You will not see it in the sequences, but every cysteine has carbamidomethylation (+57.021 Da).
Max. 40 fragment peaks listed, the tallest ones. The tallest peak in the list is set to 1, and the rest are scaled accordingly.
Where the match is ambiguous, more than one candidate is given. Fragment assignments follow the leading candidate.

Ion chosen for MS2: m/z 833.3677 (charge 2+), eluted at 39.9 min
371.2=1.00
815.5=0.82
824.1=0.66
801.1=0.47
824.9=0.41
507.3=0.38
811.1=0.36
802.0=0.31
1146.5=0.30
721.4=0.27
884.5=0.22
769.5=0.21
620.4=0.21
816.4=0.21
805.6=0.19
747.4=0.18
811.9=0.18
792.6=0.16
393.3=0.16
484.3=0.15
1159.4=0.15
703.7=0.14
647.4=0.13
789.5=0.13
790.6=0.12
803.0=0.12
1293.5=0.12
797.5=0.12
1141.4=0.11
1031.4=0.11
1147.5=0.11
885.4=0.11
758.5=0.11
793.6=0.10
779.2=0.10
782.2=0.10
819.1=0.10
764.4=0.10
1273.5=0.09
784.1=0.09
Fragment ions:
* 393.3 = y3
* 507.3 = y4
* 620.4 = y5
* 721.4 = y6
* 884.5 = y7
* 1031.4 = y8
* 1146.5 = y9
* 1293.5 = y10
* 647.4 = y10 2+
* 747.4 = y12 2+
* 782.2 = b7
* 1159.4 = b10
* 1273.5 = b11
* 764.4 = b7-H2O
* 1141.4 = b10-H2O
* 824.1 = parent-H2O 2+
* 885.4 = y7 isotope
* 1147.5 = y9 isotope
Best candidate: GDSLM(ox)DM(ox)YTLNFAR
Conf.: 99%
Modifications: oxidation on M5 and oxidation on M7; Molecular formula: C70H108N18O25S2; Theoretical neutral mass: 1664.7174 Da; Precursor mass error: +2.0 ppm; Explained intensity: 39%; Precursor neutral mass: 1664.721 Da

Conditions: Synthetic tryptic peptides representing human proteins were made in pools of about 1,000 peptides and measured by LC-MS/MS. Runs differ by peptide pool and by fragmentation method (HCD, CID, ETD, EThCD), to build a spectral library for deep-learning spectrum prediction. Recorded for this sample: run type: standard; material: synthetic tryptic peptide pool. These are CID spectra acquired on Orbitrap Fusion ETD. Low-resolution MS/MS; allow 0.5 m/z on fragment masses. These are synthetic peptides, not a digest.